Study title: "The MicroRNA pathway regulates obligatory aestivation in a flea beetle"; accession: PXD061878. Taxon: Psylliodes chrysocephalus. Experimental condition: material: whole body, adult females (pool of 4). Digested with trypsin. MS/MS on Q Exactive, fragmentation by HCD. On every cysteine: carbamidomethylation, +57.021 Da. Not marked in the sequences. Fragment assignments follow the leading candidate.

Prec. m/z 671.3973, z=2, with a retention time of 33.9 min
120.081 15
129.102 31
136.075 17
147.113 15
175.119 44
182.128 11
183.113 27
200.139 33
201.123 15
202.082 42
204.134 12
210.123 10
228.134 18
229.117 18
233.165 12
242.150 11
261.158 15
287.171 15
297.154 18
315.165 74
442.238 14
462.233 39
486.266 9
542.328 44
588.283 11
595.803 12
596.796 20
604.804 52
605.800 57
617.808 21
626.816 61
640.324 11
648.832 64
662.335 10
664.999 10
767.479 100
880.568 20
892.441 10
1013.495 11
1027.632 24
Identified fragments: y1 +K 147.11; y2 +G 204.13; y5 +PQI 542.33; y7 +PK 767.48; y8 +I 880.57; y9 +F 1027.63; b2 +NS 202.08; b3 +L 315.17; b4 +F 462.23; y1-H2O 129.10; b3-H2O 297.15; a3 287.17; immonium F 120.08
Interpretation: NSLFIPKPQIGK
Probability: 99%
Could also be: -
Modified residues: none
Formula: C63H104N16O16
Error: -1.2 ppm
Backbone bonds with an ion: 7 of 11
Measured neutral mass: 1340.780 Da
Peptide ends: one end was not made by the enzyme
Residues the ladder does not order: N1-S2, P6-K7, P8-I10